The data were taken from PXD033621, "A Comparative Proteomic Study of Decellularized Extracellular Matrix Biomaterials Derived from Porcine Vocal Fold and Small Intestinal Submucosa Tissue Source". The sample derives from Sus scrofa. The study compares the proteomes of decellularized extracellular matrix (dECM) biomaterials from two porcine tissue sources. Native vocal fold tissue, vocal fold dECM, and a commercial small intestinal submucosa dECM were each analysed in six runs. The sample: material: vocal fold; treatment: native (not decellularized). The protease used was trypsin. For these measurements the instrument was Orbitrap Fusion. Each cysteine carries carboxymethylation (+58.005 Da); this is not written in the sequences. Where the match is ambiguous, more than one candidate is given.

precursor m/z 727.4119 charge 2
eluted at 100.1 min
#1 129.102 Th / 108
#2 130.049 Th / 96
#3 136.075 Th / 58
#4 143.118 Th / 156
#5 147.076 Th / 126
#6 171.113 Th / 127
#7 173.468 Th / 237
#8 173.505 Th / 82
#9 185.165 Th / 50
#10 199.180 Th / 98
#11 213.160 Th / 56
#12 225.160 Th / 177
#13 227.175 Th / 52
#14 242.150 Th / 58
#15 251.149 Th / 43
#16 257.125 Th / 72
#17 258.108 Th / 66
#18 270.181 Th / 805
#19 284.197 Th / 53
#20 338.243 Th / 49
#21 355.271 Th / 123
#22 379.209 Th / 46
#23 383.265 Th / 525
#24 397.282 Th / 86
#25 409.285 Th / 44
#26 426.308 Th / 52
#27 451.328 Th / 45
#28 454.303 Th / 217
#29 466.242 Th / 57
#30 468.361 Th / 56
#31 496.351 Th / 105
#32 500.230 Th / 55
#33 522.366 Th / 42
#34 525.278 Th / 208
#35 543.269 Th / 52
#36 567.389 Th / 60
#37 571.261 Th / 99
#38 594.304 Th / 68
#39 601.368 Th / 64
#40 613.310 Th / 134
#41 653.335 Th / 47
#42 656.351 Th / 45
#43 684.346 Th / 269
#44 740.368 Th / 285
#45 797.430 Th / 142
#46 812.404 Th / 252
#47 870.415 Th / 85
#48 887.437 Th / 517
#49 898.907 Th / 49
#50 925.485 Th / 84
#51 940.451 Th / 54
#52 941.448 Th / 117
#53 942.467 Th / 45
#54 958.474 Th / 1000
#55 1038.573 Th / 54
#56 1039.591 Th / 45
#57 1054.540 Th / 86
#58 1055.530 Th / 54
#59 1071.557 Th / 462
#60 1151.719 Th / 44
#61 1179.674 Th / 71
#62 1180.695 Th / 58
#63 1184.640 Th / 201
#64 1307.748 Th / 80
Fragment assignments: {"130.049": "y1-NH3", "143.118": "a2", "147.076": "y1", "171.113": "b2", "185.165": "internal LV-CO", "199.180": "internal LI-CO", "213.160": "internal LV", "227.175": "internal LI", "242.150": "internal LQ", "251.149": "internal HL", "257.125": "y2-H2O", "258.108": "y2-NH3", "270.181": "b3", "355.271": "a4", "379.209": "internal QHL", "383.265": "b4", "397.282": "internal VLIA", "466.242": "internal SQHL", "496.351": "b5", "525.278": "y4", "567.389": "b6", "653.335": "y5", "740.368": "y6", "870.415": "y7-NH3", "887.437": "y7", "941.448": "y8-NH3", "958.474": "y8", "1054.540": "y9-NH3", "1071.557": "y9", "1184.640": "y10", "1307.748": "b12"}
Possible peptides: {"GLVLIAFSQHLQQ": "99%"}
Elemental formula: C67H108N18O18; Calculated mass: 1452.8089 Da; Precursor error: +0.2 ppm; Cleavages seen: 9 of 12; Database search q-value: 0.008; Observed mass: 1452.809 Da; Residues the ladder does not order: G1-L2, H10-Q12